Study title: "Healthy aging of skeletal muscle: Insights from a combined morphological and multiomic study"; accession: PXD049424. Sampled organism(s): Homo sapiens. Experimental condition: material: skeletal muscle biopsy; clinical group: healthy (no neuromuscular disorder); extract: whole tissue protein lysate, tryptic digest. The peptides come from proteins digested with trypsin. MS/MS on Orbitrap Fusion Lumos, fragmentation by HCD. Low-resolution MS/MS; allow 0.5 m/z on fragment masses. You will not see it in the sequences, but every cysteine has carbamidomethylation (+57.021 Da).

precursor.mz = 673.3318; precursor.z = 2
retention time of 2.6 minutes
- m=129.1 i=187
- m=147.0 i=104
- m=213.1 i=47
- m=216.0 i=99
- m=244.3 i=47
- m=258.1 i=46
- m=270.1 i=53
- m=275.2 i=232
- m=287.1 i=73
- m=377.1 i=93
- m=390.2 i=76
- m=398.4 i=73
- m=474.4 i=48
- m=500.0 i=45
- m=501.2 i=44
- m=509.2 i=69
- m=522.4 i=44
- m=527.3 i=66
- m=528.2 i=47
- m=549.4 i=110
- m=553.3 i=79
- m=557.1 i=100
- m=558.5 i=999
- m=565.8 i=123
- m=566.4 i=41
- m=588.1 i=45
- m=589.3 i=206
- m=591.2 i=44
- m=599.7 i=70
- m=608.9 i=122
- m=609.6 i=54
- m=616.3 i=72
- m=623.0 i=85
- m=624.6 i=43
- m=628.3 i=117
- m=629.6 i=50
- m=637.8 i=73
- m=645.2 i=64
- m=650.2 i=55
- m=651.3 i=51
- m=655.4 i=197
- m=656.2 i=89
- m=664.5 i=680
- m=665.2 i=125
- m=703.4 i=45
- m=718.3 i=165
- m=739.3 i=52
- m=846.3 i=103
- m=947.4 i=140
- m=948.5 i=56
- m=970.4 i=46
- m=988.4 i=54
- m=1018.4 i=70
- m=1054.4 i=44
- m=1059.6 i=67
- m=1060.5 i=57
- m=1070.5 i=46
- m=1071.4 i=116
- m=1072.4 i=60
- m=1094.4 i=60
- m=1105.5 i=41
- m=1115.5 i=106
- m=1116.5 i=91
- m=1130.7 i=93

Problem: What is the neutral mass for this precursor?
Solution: 1344.649 Da, from (m/z − 1.00728) × 2.

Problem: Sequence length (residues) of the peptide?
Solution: 12 residues in total.

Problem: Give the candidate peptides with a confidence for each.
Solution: ETPATKEPDTTR, confident

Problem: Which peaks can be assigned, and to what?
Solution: 558.5 -> y10++, 664.5 -> parent-H2O++, 589.3 -> y5, 718.3 -> y6, 947.4 -> y8, 665.2 -> parent-NH3++, 608.9 -> y11++, 628.3 -> b6, 549.4 -> y10-H2O++, 1115.5 -> y10, 846.3 -> y7, 377.1 -> y3, 1116.5 -> y10 isotope, 1018.4 -> y9, 948.5 -> y8 isotope, 739.3 -> b7-H2O, 213.1 -> b2-H2O, 258.1 -> y2-H2O, 1070.5 -> b10, 500.0 -> b5

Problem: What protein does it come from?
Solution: Isoform 12 of Titin (TTN, Q8WZ42-12), residues 11899 to 11910.